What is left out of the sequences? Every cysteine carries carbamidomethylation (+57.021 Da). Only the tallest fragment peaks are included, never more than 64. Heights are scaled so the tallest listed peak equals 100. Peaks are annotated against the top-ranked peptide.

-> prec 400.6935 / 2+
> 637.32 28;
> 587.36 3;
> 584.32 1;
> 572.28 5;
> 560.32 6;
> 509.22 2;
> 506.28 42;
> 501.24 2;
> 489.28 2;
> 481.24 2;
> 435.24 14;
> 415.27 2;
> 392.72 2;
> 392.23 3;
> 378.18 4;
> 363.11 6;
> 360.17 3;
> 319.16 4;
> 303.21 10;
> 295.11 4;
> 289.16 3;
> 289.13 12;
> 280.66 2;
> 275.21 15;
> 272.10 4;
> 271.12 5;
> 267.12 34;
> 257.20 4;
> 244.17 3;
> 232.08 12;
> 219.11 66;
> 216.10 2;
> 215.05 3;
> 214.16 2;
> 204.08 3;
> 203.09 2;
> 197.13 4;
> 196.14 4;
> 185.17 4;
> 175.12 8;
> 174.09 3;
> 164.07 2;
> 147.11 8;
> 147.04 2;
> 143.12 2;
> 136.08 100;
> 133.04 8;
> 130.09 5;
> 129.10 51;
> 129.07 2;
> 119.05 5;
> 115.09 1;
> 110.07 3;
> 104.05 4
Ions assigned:
ion	m/z
y1-H2O	129.10
y1-NH3	130.09
y1	147.11
y2	244.17
Match: QPSEDPK
Posterior probability: 0.85
Other contenders: other 0.15
Mods: none; Monoisotopic mass: 799.3712 Da; Precursor mass error: +1.6 ppm; Explained intensity: 12%; From protein: WD repeat-containing protein 87 (WDR87, Q6ZQQ6); Neutral mass: 799.372 Da

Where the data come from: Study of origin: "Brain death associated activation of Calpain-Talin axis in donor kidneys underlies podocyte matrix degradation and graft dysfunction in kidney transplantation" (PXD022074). Sample source (organism): Homo sapiens. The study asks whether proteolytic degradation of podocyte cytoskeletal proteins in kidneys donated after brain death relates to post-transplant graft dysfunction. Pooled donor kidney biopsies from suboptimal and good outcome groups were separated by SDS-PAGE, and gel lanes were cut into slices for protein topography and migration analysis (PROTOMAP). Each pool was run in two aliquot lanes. Sample details: run type: fraction series; material: kidney cortex biopsy, pooled; fraction: gel slice 07. The peptides result from digestion with trypsin. Acquisition was done on Q Exactive HF.